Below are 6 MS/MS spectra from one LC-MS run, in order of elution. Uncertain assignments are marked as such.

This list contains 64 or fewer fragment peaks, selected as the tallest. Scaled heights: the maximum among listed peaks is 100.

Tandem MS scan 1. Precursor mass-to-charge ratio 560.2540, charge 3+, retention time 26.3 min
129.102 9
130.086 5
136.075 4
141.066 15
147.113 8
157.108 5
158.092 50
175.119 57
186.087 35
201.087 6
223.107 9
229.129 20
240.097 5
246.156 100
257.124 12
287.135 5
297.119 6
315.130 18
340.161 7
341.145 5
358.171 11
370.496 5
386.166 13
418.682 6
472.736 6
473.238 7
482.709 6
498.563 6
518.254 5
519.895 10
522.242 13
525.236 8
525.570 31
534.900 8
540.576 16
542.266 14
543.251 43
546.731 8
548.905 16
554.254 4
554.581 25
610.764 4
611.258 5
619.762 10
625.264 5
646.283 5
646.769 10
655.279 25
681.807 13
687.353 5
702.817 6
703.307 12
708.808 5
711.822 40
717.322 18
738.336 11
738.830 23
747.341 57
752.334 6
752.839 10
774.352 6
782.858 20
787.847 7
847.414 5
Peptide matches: {"NAALAEQQQQQQQR and a calcium ion in place of two protons (+37.947 Da), position not fixed by the fragments": "high"}
What each peak is: 157.108: y1-18, 158.092: a2, 175.119: y1, 186.087: b2, 229.129: a3, 240.097: b3-17, 257.124: b3, 498.563: y12^3, 522.242: y13^3, 542.266: y4-17, 554.254: precursor-18^3, 554.581: precursor-17^3, 619.762: y9^2, 646.769: y10-17^2, 655.279: y10^2, 687.353: y5, 702.817: y11-18^2, 703.307: y11-17^2, 711.822: y11^2, 738.336: y12-18^2, 738.830: y12-17^2, 747.341: y12^2, 774.352: y13-17^2, 782.858: y13^2

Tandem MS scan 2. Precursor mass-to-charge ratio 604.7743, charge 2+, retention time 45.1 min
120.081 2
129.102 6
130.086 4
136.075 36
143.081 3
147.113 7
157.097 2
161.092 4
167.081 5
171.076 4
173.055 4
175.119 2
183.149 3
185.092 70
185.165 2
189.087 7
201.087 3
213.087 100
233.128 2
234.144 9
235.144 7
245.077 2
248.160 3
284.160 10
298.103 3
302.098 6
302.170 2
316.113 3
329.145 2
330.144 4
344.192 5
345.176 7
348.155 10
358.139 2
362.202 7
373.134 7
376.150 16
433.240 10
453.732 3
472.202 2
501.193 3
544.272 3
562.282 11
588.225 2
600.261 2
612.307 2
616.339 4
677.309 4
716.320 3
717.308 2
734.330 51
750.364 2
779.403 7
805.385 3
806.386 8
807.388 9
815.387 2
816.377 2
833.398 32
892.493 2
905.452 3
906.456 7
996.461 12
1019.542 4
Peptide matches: {"[Delta:H(2)C(2)]-DAYVGDEAQSK": "high"}
Calculated monoisotopic mass: 1207.5357 Da; Bond coverage: 9 of 10; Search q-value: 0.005
What each peak is: 129.102: y1-18, 130.086: y1-17, 136.075: immonium Y, 147.113: y1, 157.097: int VG, 173.055: int GD, 185.092: a2, 201.087: int EA, 213.087: b2, 234.144: y2, 245.077: int DE, 298.103: int DEA-18, 302.098: int GDE, 316.113: int DEA, 329.145: int EAQ, 344.192: y3-18, 345.176: y3-17, 348.155: a3, 358.139: b3-18, 362.202: y3, 373.134: int GDEA, 376.150: b3, 433.240: y4, 544.272: y5-18, 562.282: y5, 677.309: y6, 716.320: y7-18, 717.308: y7-17, 734.330: y7, 815.387: y8-18, 816.377: y8-17, 833.398: y8, 996.461: y9

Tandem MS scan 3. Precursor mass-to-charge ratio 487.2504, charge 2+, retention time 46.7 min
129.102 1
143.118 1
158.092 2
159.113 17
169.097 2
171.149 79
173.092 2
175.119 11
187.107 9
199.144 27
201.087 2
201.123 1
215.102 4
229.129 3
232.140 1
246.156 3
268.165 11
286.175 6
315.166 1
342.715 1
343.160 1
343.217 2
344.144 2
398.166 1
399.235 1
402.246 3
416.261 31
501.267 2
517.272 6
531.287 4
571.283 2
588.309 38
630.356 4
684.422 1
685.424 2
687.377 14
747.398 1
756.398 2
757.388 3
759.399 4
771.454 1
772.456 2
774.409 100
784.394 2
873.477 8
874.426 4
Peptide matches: {"VDEIDAVGR": "high"}
Molecular formula: C40H68N12O16; Calculated monoisotopic mass: 972.4876 Da; Bond coverage: 7 of 8; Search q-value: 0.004
What each peak is: 158.092: y1-17, 175.119: y1, 187.107: a2, 215.102: b2, 232.140: y2, 344.144: b3, 402.246: y4, 517.272: y5, 630.356: y6, 759.399: y7, 874.426: y8

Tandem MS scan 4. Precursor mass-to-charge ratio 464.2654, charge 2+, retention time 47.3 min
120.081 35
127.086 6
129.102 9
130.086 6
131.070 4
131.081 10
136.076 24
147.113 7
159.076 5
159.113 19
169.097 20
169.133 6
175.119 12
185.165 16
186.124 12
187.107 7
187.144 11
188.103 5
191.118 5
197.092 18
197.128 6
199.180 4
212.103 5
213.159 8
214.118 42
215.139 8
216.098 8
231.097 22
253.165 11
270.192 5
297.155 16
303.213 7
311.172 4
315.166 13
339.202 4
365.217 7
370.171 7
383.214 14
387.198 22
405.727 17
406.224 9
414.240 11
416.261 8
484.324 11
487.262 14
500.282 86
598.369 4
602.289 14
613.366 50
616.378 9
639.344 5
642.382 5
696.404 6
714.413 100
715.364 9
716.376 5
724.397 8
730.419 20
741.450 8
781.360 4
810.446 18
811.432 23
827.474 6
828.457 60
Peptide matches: {"VNTLIRPD": "very high"}
Molecular formula: C40H70N12O13; Calculated monoisotopic mass: 926.5185 Da; Bond coverage: 6 of 7; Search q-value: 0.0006
What each peak is: 186.124: a2, 187.144: int TL-28, 188.103: int NT-28, 197.092: b2-17, 197.128: int TL-18, 214.118: b2, 215.139: int TL, 216.098: int NT, 231.097: y2, 270.192: int IR, 297.155: b3-18, 315.166: b3, 370.171: y3-17, 387.198: y3, 405.727: y7-18^2, 484.324: int TLIR, 500.282: y4, 613.366: y5, 696.404: y6-18, 714.413: y6, 810.446: y7-18, 811.432: y7-17, 828.457: y7

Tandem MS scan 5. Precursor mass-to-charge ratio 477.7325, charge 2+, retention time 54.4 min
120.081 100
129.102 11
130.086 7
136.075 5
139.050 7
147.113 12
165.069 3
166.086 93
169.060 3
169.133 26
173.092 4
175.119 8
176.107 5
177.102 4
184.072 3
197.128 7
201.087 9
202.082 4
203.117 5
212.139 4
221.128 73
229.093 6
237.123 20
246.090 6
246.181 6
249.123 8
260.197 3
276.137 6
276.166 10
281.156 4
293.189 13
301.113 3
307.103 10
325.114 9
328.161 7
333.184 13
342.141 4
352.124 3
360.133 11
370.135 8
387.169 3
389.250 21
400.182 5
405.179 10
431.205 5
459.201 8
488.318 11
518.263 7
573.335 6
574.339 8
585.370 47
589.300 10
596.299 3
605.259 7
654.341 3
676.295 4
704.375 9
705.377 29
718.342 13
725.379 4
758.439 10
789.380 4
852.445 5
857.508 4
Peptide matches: {"M[Oxidation]KEIAEAF": "very high"}
Molecular formula: C42H67N9O14S; Calculated monoisotopic mass: 953.4528 Da; Bond coverage: 6 of 7; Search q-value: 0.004
What each peak is: 120.081: immonium F, 166.086: y1, 212.139: b2-64, 237.123: y2, 276.137: b2, 387.169: b3-18, 405.179: b3, 518.263: b4, 589.300: b5, 654.341: b6-64, 718.342: b6, 725.379: b7-64, 789.380: b7

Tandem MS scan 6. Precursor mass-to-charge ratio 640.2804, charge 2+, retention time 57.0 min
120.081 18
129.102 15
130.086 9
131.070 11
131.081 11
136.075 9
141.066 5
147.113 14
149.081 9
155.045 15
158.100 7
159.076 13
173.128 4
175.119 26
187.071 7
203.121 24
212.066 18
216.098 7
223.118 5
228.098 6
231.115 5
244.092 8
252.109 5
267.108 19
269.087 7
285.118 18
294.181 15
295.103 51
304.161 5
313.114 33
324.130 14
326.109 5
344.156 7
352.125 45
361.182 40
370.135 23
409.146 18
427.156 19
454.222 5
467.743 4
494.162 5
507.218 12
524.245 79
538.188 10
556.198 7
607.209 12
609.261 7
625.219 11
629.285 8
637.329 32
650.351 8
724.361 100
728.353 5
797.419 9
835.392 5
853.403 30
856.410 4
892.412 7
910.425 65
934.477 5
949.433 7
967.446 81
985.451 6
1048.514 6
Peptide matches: {"GN[Ammonia-loss]GTGGESIYGER": "moderate"}
What each peak is: 131.081: int GT-28, 136.075: immonium Y, 141.066: int GT-18, 155.045: b2, 159.076: int GT, 175.119: y1, 187.071: int GE, 212.066: b3, 216.098: int GTG, 244.092: int GGE, 285.118: a4, 295.103: b4-18, 304.161: y2, 313.114: b4, 344.156: y3-17, 352.125: b5-18, 361.182: y3, 370.135: b5, 409.146: b6-18, 427.156: b6, 507.218: y4-17, 524.245: y4, 538.188: b7-18, 556.198: b7, 625.219: b8-18, 637.329: y5, 724.361: y6, 835.392: y7-18, 853.403: y7, 892.412: y8-18, 910.425: y8, 949.433: y9-18, 967.446: y9

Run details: Sample origin: Marchantia polymorpha. Proteolytic enzyme: trypsin. The peptide ions were fragmented by HCD; the mass spectrometer was Orbitrap Exploris 480.